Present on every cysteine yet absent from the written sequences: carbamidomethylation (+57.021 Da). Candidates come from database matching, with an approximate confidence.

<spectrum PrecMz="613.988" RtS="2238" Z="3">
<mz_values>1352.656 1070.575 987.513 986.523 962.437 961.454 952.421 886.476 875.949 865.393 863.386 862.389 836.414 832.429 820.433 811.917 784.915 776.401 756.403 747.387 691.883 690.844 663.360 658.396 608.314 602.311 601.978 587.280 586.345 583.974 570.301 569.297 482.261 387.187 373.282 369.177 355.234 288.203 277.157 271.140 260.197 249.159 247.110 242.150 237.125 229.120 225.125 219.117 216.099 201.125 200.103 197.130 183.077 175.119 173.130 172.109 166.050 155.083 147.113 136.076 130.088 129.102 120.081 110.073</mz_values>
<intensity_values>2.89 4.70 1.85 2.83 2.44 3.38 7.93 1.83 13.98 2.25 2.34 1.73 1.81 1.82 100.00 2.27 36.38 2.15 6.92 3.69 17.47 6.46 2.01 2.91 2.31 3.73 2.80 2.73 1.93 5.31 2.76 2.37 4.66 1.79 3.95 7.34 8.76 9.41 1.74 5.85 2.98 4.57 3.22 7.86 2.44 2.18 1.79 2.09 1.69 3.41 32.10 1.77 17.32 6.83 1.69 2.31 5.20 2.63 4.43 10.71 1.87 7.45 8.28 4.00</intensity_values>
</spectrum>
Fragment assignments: 175.119 -> y1+ +R, 288.203 -> y2+ +L, 886.476 -> y7+, 1070.575 -> y9+ +PS, 691.883 -> y12++ +GVR, 756.403 -> y13++ +E, 784.915 -> y14++ +G, 820.433 -> y15++ +A, 200.103 -> b2+ +AQ, 271.140 -> b3+ +A, 776.401 -> y14-NH3++, 811.917 -> y15-NH3++, 875.949 -> y16-NH3++, 183.077 -> b2-NH3+, 172.109 -> a2+, 242.150 -> internal QL
Assignment: AQAGEGVRPSPMQLELR via the M+1 peak
Conf.: 90%
Elemental formula: C77H131N25O25S; Calculated monoisotopic mass: 1837.9469 Da; Matched intensity: 61%; Bond coverage: 8 of 16; Protein's organism: Homo sapiens; Measured neutral mass: 1838.942 Da (M+1 peak); Order not fixed by the main ion series: A1-Q2, G6-R8, P9-S10, P11-E15

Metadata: The material is from Homo sapiens. For digestion, trypsin was used. Fragmentation used: HCD.